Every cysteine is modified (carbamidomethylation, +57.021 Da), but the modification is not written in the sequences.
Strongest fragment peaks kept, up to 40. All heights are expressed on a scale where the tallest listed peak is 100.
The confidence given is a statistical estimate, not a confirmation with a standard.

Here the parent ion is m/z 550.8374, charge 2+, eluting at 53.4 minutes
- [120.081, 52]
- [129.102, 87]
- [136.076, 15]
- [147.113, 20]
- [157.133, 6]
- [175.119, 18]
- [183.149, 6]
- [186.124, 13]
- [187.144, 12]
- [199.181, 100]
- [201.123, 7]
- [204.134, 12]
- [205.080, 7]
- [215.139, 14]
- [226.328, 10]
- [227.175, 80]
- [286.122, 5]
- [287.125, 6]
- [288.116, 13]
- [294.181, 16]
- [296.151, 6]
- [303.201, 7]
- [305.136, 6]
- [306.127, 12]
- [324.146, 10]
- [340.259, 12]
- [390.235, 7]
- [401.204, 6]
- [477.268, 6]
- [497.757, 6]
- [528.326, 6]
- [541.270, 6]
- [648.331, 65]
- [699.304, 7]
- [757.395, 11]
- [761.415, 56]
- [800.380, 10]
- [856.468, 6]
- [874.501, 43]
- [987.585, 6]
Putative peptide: ILIIGNSSVGK - about even / LLIIGNSSVGK - less likely / LLLIGNSSVGK - less likely
Neutral mass: 1099.660 Da
Interpreted peaks (best match): 147.113: y1 | 204.134: y2 | 303.201: y3 | 390.235: y4 | 477.268: y5 | 648.331: y7 | 761.415: y8 | 874.501: y9 | 987.585: y10 | 227.175: b2 | 340.259: b3 | 129.102: y1-H2O | 186.124: y2-H2O | 199.181: a2

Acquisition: The sample analysed here came from Rattus norvegicus. The sample: strain: Brown Norway; material: visual cortex. The sample was digested using trypsin. The instrument was Orbitrap Exploris 480.